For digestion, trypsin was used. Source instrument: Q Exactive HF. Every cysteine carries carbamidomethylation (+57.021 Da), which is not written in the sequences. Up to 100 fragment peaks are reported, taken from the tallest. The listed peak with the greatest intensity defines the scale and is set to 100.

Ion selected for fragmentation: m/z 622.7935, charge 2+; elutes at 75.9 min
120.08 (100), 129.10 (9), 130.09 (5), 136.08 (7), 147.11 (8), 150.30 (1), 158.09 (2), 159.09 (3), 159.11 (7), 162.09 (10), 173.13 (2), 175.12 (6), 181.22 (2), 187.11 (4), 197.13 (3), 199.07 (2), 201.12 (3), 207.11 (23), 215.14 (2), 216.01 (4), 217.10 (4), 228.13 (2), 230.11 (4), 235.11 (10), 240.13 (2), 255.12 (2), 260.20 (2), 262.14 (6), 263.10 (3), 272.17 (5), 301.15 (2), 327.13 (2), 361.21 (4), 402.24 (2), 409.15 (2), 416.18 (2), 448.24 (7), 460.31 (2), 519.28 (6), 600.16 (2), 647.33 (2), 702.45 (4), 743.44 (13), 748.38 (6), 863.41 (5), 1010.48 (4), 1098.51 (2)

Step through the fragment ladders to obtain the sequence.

Precursor at m/z 622.7935 and 2+, hence neutral mass 1243.572 Da.

y series from the C-terminal end, starting value H2O + H+ (19.018):
y1 147.11: +128.09 = K
y2 262.14: +115.03 = D
y3 361.21: +99.07 = V
y4 448.24: +87.03 = S
y5 519.28: +71.04 = A
y6 647.33: +128.05 = Q
y7 748.38: +101.05 = T
y8 863.41: +115.03 = D
y9 1010.48: +147.07 = F
Last y ion to MH+: 234.10 = tentatively A + Y, or F + S, or H + P, order unknown

Together the steps give [234.10 Da]FDTQASVDK, with each open stretch written as its mass.

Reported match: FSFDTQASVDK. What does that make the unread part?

234.10 = FS (calculated 234.100)
Calculated mass 1243.572 Da; observed 1243.572 Da.

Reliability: 99%
Annotated peaks: 120.08 imm F, 129.10 y1-H2O+, 130.09 y1-NH3+, 147.11 y1+, 159.11 internal SV-CO, 187.11 internal SV, 207.11 a2+, 217.10 b2-H2O+, 230.11 internal TQ, 235.11 b2+, 262.14 y2+, 263.10 internal FD, 301.15 internal TQA, 361.21 y3+, 448.24 y4+, 519.28 y5+, 647.33 y6+, 748.38 y7+, 863.41 y8+, 1010.48 y9+